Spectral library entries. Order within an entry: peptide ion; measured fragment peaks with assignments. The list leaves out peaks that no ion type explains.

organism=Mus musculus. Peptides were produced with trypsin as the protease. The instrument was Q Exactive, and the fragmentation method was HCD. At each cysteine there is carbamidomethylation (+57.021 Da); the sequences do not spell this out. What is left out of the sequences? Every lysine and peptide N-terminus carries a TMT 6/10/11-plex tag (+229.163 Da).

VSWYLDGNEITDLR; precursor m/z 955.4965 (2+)
1622.789[2] b12
1581.754[2] y13
1309.646[2] y11 iso1
1308.643[2] y11
1293.630[3] b9
1164.589[2] b8
1145.580[2] y10
1050.547[1] b7
1032.495[3] y9
993.524[12] b6
946.988[1] precursor-NH3++
917.468[23] y8
900.442[1] y8-NH3
878.497[6] b5
765.413[12] b4
737.418[5] a4
617.361[5] y5
602.350[13] b3
584.339[4] b3-H2O
574.355[10] a3
487.251[2] y4-NH3
437.182[1] int. SWY
416.270[22] b2
416.141[1] int. DGNE
403.230[2] y3
398.260[4] b2-H2O
388.275[4] a2
386.203[2] y3-NH3
330.166[2] int. ITD
329.238[27] b1
301.243[25] a1
301.114[2] int. GNE
288.203[100] y2
274.118[3] int. SW
271.176[10] y2-NH3
270.192[2] y2-H2O
244.093[1] int. NE
230.170[70] whole tag
229.118[2] int. LD
201.123[2] int. LD-CO
175.119[30] y1
172.072[1] int. GN
158.092[8] y1-NH3
157.108[3] y1-H2O
136.076[3] imm Y
112.087[3] imm R-NH3
Match confidence: very strong, 99%